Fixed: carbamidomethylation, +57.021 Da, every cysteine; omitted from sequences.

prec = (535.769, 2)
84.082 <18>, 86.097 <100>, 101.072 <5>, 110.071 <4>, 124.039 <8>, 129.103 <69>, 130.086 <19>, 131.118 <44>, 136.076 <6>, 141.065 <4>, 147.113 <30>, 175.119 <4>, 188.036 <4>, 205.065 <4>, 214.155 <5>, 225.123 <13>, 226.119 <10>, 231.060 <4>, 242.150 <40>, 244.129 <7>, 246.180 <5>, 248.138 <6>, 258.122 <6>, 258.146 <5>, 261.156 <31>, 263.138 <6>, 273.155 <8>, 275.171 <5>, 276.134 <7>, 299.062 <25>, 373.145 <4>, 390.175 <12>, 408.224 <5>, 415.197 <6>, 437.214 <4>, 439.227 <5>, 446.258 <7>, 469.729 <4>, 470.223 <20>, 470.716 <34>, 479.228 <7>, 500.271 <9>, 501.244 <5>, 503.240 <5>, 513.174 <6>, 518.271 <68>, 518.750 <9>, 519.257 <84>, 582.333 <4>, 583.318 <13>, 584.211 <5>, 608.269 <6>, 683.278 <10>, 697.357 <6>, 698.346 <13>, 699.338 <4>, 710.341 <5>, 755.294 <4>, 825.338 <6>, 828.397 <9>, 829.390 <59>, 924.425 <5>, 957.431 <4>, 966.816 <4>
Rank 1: LQMDHQ[+0.9840]AVK
Match probability: 98%
Modified residues: deamidation on Q6
Elemental formula: C45H75N13O15S
Monoisotopic mass: 1069.5226 Da
Explained intensity: 51%
Bond coverage: 7 of 8
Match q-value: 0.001
Protein's organism: Saccharomyces cerevisiae
Observed mass: 1069.523 Da
Assignments: 84.08: K-NH3 immonium; 86.10: L/I immonium; 101.07: Q immonium; 110.07: H immonium; 129.10: y_1-H2O; 130.09: y_1-NH3; 147.11: y_1; 214.16: a_2; 225.12: b_2-NH3; 242.15: b_2; 246.18: y_2; 415.20: y_7²⁺; 437.21: internal-HQ[+0.9840]AV; 446.26: y_4; 470.22: y_8-H2O²⁺; 470.72: y_8-NH3²⁺; 479.23: y_8²⁺; 513.17: internal-MDHQ[+0.9840]; 583.32: y_5; 698.35: y_6; 829.39: y_7; 924.43: b_8; 957.43: y_8

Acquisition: The specimen is from Saccharomyces cerevisiae. Sample details: treatment: anti-FLAG pull-down (bait Xrn1-FLAG); extract: SDS-PAGE in-gel tryptic digest. The digestion used trypsin. Recorded with HCD fragmentation (instrument: Q Exactive).